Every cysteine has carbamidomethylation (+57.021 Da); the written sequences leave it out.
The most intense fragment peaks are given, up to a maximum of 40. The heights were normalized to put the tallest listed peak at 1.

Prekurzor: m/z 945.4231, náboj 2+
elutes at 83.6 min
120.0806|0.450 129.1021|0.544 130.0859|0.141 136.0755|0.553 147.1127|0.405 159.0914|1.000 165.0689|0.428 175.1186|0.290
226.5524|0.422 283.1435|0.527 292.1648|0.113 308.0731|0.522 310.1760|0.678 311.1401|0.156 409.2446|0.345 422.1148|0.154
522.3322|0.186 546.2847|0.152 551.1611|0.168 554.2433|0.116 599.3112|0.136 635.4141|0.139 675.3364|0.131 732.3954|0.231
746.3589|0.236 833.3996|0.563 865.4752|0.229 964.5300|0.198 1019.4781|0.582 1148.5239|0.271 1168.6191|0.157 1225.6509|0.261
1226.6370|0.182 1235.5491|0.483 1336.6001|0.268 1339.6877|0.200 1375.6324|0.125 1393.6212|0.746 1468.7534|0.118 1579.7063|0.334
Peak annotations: 175.1186 y1 | 546.2847 y4 | 675.3364 y5 | 746.3589 y6 | 833.3996 y7 | 1019.4781 y8 | 1148.5239 y9 | 1235.5491 y10 | 1336.6001 y11 | 1393.6212 y12 | 1579.7063 y13 | 311.1401 b2 | 554.2433 b4 | 1375.6324 y12-H2O | 283.1435 a2 | 120.0806 immonium F | 136.0755 immonium Y | 159.0914 immonium W
Candidate: FYWGTSEWSAEEIER
ID confidence: 99%
Other contenders: none in contention
Formula: C87H116N20O28
Calculated mass: 1888.8268 Da
Share of listed intensity explained: 54%
Backbone bonds with an ion: 11 of 14
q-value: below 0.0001
From protein: Oxidoreductase, aryl-alcohol dehydrogenase like protein (Ferpe_1012, H9UC78)
Position in protein: 145-159
Observed mass: 1888.832 Da
Peptide ends: one end was not made by the enzyme

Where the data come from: The biological material was derived from Fervidobacterium pennivorans DSM 9078. Recorded for this sample: strain: DSM 9078; genome: CP003260. Proteolysis: trypsin. Instrument used: Orbitrap Exploris 480.